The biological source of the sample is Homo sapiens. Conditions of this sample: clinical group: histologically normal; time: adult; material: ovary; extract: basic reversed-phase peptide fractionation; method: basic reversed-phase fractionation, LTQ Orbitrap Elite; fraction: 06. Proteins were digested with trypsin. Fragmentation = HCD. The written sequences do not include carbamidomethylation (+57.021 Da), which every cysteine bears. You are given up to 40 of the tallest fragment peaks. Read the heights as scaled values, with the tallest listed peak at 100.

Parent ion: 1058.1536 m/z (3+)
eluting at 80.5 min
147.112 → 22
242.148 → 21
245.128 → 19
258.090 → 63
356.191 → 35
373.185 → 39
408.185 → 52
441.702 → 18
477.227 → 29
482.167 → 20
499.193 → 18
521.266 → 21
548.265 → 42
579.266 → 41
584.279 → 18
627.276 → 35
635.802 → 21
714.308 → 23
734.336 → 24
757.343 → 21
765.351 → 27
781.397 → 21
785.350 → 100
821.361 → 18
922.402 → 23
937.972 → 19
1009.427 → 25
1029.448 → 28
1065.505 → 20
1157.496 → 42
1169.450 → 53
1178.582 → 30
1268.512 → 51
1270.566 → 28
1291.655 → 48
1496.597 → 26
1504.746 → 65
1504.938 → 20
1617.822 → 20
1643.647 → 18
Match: SRGPGGN(deam)SAPFQLQMFDIVCSTSWANTDK
Match probability: 0.90
Modified residues: deamidation on N7
Cleavages seen: 14 of 28
Species: Homo sapiens
Precursor neutral mass: 3171.439 Da
What each peak is: 147.11 -> y1 +K, 477.23 -> y4 +NTD, 548.27 -> y5 +A, 734.34 -> y6 +W, 821.36 -> y7 +S, 922.40 -> y8 +T, 627.28 -> b7, 714.31 -> b8 +S, 785.35 -> b9 +A, 441.70 -> b10 2+ +P, 1029.45 -> b11 +F, 579.27 -> b12 2+ +Q, 635.80 -> b13 2+ +L, 765.35 -> b15 2+ +QM, 373.19 -> int(PFQ)